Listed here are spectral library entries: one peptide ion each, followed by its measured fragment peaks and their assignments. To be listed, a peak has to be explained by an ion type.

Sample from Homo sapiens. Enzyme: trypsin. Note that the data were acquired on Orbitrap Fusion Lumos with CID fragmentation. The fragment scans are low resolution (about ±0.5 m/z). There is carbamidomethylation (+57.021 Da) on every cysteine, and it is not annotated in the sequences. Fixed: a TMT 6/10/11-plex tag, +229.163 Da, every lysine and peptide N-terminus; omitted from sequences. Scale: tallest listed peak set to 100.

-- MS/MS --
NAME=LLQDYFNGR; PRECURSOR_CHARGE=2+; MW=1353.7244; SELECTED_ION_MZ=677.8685
# Ion m/z	rel_int	Ion
315.3	4	a1
343.3	7	b1
456.4	8	b2
584.4	6	b3
638.3	19	y5-H2O
639.2	2	y5-H2O 13C
656.4	49	y5
657.4	1	y5 13C
668.9	100	precursor-H2O^2+
699.5	64	b4
700.5	4	b4 13C
753.4	2	y6-H2O
881.4	5	y7-H2O
899.5	4	y7
1012.5	10	y8
1013.6	1	y8 13C
1123.6	8	b7
1124.6	1	b7 13C
1180.7	5	b8
Estimated confidence: 0.99

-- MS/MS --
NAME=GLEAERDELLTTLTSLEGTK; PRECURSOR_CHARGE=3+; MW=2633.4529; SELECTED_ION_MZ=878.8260
# Ion m/z	rel_int	Ion
376.3	15	y1
477.3	9	y2
501.0	20	b7^2+
529.3	8	b3
534.4	49	y3
535.4	8	y3 13C
565.3	5	b8^2+
645.4	11	y4-H2O
663.4	46	y4
664.4	14	y4 13C
678.4	13	b10^2+
729.5	21	b5
730.5	5	b5 13C
770.6	27	b12-H2O^2+
776.6	16	y5
777.6	6	y5 13C
779.5	32	b12^2+
827.1	29	b13-H2O^2+
836.3	34	b13^2+
863.5	31	y6
886.8	15	b14^2+
929.9	11	b15^2+
953.6	16	y15^2+
964.6	36	y7
965.5	10	y7 13C
977.8	56	b16-H2O^2+
986.5	16	b16^2+
1051.3	100	b17^2+
1053.7	18	y17^2+
1077.6	8	y8
1079.8	28	b18^2+
1178.6	5	y9
1355.7	6	b10
Estimated confidence: 0.99

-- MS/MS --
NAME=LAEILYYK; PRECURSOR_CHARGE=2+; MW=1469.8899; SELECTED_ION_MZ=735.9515
# Ion m/z	rel_int	Ion
315.2	9	a1
343.3	23	b1
376.3	37	y1
386.3	4	a2
414.3	26	b2
515.3	8	a3
539.4	63	y2
543.4	85	b3
544.2	6	b3 13C
656.4	71	b4
657.5	11	b4 13C
702.5	89	y3
703.5	6	y3 13C
726.9	27	precursor-H2O^2+
741.5	5	a5
769.5	81	b5
770.5	9	b5 13C
815.5	100	y4
816.6	11	y4 13C
904.5	8	a6
928.6	74	y5
929.7	5	y5 13C
932.6	54	b6
933.5	9	b6 13C
1039.6	5	y6-H2O
1057.6	36	y6
1058.6	5	y6 13C
1095.6	28	b7
1128.7	64	y7
1129.6	4	y7 13C
Estimated confidence: 0.99

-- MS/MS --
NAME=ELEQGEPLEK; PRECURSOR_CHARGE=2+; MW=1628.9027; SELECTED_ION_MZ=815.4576
# Ion m/z	rel_int	Ion
331.2	4	a1
359.3	16	b1
376.3	18	y1
444.3	4	a2
472.3	10	b2
505.3	8	y2
573.4	5	a3
601.4	33	b3
602.4	2	b3 13C
618.4	5	y3
701.5	4	a4
715.5	100	y4
716.5	7	y4 13C
729.4	25	b4
730.3	2	b4 13C
786.4	12	b5
787.4	2	b5 13C
806.7	27	precursor-H2O^2+
826.5	4	y5-H2O
844.5	6	y5
887.4	13	a6
897.5	1	b6-H2O
901.5	31	y6
902.5	2	y6 13C
915.5	82	b6
916.5	6	b6 13C
1011.6	7	y7-H2O
1012.5	20	b7
1013.5	1	b7 13C
1029.6	19	y7
1030.5	1	y7 13C
1097.6	2	a8
1125.6	10	b8
1140.6	5	y8-H2O
1158.6	16	y8
1159.6	2	y8 13C
1254.6	20	b9
1255.7	2	b9 13C
1271.7	18	y9
1272.7	5	y9 13C
Estimated confidence: 0.99

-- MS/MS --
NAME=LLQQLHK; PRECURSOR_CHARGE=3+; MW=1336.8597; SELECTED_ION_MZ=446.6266
# Ion m/z	rel_int	Ion
257.2	49	y2^2+
292.7	21	b3^2+
313.7	14	y3^2+
343.2	11	b1
356.8	12	b4^2+
376.3	62	y1
377.3	7	y1 13C
404.3	2	b5-H2O^2+
413.4	3	b5^2+
428.4	3	a2
441.0	68	precursor-H2O^3+
456.3	22	b2
457.3	3	b2 13C
482.0	18	b6^2+
495.3	3	y2-H2O
498.4	2	y6^2+
513.3	100	y2
514.4	14	y2 13C
584.4	30	b3
585.4	5	b3 13C
626.4	14	y3
627.4	2	y3 13C
712.5	56	b4
713.5	9	b4 13C
825.6	35	b5
826.6	7	b5 13C
Estimated confidence: 0.98